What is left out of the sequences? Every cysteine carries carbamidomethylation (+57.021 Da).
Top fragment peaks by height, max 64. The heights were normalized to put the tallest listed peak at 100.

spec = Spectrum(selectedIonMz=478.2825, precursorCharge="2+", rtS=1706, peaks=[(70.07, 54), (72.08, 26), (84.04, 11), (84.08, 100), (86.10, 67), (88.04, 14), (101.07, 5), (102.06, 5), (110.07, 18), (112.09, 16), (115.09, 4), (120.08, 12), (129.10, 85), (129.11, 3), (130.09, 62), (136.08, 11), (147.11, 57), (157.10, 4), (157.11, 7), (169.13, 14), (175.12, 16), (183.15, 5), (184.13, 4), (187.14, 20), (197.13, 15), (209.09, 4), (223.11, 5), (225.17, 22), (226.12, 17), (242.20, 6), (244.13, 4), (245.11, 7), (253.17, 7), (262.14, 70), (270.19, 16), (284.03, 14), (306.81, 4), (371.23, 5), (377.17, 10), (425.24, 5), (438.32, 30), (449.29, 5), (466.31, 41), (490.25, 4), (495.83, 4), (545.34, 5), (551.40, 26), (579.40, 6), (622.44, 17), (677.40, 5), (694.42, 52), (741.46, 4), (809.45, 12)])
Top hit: RLPVIDDK
Conf.: 0.99
Elemental formula: C42H74N12O13
Theoretical neutral mass: 954.5498 Da
Share of listed intensity explained: 79%
Cleavages seen: 5 of 7
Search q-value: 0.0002
Source protein: CBS domain-containing protein (HYPDE_23258, N0B0B0)
Position in protein: 99-106
Neutral mass: 954.550 Da
Order taken from the database: R1-L2, P3-V4
Peak labels: 70.07 = immonium P, 72.08 = immonium V, 84.08 = immonium K-NH3, 86.10 = immonium L/I, 88.04 = immonium D, 112.09 = immonium R-NH3, 129.10 = y1-H2O, 129.11 = a1, 130.09 = y1-NH3, 147.11 = y1, 169.13 = internal PV-CO, 197.13 = internal PV, 242.20 = a2, 244.13 = y2-H2O, 245.11 = y2-NH3, 253.17 = b2-NH3, 262.14 = y2, 270.19 = b2, 377.17 = y3, 425.24 = internal PVID, 438.32 = a4, 449.29 = b4-NH3, 466.31 = b4, 490.25 = y4, 551.40 = a5, 579.40 = b5, 677.40 = b6-NH3, 694.42 = b6, 809.45 = b7

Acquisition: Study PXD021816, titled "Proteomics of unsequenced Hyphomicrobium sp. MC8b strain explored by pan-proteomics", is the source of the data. Taxon: Hyphomicrobium sp. MC8b. Conditions of this sample: strain: MC8b; material: cells; medium: mineral minimal medium; time: exponential phase; genome: PRJEB40967. Digestion was done with trypsin. Spectra from Q Exactive HF.